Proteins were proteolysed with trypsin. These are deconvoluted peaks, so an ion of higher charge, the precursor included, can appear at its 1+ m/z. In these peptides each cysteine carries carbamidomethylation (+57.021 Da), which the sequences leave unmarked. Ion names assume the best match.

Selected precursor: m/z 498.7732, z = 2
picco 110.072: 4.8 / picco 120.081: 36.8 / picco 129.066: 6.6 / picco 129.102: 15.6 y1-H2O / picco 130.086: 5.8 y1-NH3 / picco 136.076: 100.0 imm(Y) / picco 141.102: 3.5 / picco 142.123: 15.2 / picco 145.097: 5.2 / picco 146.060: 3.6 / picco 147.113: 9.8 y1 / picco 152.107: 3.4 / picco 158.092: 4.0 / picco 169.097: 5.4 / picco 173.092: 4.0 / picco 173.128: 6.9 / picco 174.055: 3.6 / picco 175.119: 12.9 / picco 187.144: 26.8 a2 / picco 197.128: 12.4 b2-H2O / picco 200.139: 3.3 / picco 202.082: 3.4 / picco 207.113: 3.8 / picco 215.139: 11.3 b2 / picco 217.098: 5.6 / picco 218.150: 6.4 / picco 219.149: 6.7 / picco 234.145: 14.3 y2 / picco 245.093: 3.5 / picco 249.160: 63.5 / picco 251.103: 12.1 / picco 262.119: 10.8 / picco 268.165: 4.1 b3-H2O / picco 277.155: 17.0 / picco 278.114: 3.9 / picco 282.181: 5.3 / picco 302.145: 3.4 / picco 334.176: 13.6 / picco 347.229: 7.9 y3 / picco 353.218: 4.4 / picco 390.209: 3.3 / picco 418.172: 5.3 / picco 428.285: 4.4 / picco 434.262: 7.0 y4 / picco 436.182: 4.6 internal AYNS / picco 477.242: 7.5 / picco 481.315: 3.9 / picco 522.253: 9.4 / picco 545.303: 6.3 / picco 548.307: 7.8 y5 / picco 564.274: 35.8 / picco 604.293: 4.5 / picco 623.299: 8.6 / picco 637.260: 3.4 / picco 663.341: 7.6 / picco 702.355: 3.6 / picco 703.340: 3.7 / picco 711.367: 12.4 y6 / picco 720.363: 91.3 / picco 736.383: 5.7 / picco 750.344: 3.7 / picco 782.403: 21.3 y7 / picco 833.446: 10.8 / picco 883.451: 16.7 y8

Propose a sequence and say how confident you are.
ITAYNSLSK (0.99)

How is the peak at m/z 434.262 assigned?
It is y4 at m/z 434.262: the last 4 residues (SLSK), charge 1+.

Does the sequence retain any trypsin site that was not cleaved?
Zero.